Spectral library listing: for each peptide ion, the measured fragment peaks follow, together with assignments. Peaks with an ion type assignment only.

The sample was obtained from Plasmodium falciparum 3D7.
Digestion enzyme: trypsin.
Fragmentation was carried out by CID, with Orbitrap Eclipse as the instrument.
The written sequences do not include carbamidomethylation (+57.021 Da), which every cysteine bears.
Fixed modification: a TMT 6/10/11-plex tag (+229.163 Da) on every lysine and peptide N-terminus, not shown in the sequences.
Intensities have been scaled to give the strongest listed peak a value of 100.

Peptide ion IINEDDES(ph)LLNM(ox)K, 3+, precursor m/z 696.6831
319.181 20% "y3++"
375.723 12% "y4++"
376.276 34% "y1"
523.311 34% "y2"
620.328 20% "y3-NH3"
637.354 100% "y3"
733.412 10% "y4-NH3"
750.438 20% "y4"
814.451 7% "b5"
929.477 9% "b6"
1058.521 9% "b7"
1127.541 16% "b8-H3PO4"
1240.625 16% "b9-H3PO4"
1241.628 16% "b9-H3PO4 isotope"
1451.684 8% "b10"
1452.686 9% "b10 isotope"
How sure: confident

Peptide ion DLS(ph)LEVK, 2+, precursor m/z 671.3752
230.170 27% "cleaved tag"
345.197 84% "b1"
376.276 67% "y1"
430.287 19% "a2"
458.282 51% "b2"
475.345 94% "y2"
527.303 63% "b3-H3PO4"
586.377 7% "y3-H2O"
604.387 41% "y3"
640.387 36% "b4-H3PO4"
662.371 34% "parent-H2O++"
717.472 62% "y4"
769.430 85% "b5-H3PO4"
786.493 100% "y5-H3PO4"
867.407 25% "b5"
868.498 47% "b6-H3PO4"
884.470 8% "y5"
899.577 91% "y6-H3PO4"
966.475 26% "b6"
997.560 12% "y6"
How sure: probable